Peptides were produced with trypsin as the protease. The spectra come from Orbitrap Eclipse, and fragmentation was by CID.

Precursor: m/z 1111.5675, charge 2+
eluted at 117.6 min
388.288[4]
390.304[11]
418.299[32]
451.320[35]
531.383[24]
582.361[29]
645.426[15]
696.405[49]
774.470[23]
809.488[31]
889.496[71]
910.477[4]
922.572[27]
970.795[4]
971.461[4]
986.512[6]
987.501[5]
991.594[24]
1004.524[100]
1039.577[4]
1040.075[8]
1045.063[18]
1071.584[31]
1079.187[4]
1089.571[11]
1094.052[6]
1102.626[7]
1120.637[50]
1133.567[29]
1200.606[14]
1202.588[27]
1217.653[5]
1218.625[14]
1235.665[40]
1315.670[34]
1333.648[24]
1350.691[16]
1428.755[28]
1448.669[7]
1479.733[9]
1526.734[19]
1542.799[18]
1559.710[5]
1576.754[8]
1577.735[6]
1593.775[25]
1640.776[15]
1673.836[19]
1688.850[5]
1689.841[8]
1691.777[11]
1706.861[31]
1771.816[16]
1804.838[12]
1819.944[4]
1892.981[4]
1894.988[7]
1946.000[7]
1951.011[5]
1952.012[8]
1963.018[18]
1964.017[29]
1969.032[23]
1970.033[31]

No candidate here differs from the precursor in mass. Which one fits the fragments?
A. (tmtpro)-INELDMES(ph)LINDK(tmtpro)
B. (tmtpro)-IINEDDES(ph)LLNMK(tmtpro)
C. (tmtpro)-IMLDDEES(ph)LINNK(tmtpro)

(tmtpro)-IINEDDES(ph)LLNMK(tmtpro), choice B. Matched b and y ions stand at 9 for A, 20 for B and 4 for C.

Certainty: 0.99
Assigned peaks: 390.304 a1, 418.299 b1, 451.320 y1, 531.383 b2, 582.361 y2, 645.426 b3, 696.405 y3, 774.470 b4, 809.488 y4, 889.496 b5, 922.572 y5, 986.512 b6-H2O, 987.501 b6-NH3, 991.594 y6-H3PO4, 1004.524 b6, 1089.571 y6, 1120.637 y7-H3PO4, 1133.567 b7, 1200.606 y7-H2O, 1202.588 b8-H3PO4, 1218.625 y7, 1235.665 y8-H3PO4, 1315.670 b9-H3PO4, 1333.648 y8, 1350.691 y9-H3PO4, 1428.755 b10-H3PO4, 1448.669 y9, 1479.733 y10-H3PO4, 1526.734 b10, 1542.799 b11-H3PO4, 1559.710 y10-H2O, 1593.775 y11-H3PO4, 1640.776 b11, 1673.836 b12-H3PO4, 1706.861 y12-H3PO4, 1771.816 b12, 1804.838 y12